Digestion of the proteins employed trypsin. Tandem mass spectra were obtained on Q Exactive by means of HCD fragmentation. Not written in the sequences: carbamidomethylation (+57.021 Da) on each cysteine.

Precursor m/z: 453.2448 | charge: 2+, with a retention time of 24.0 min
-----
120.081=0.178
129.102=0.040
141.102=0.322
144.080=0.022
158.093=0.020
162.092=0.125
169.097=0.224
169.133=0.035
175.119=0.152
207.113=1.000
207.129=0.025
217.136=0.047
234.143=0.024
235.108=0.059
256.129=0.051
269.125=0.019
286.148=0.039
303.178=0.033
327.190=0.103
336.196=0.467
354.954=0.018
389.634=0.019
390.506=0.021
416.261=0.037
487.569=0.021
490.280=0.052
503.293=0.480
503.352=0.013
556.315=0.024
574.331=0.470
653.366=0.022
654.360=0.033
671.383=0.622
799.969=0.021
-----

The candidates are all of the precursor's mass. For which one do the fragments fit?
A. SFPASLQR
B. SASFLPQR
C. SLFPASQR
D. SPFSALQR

SFPASLQR, listed as A. The number of matched b and y ions is 8 for A, 2 for B, 2 for C and 4 for D.

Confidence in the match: 99%
Ion assignments:
120.081,immonium F
141.102,int(PA-CO)
158.093,y1-NH3
169.097,int(PA)
175.119,y1
207.113,a2
235.108,b2
256.129,int(PAS)
286.148,y2-NH3
303.178,y2
327.190,y6-H2O++
336.196,y6++
416.261,y3
503.293,y4
556.315,y5-H2O
574.331,y5
653.366,y6-H2O
654.360,y6-NH3
671.383,y6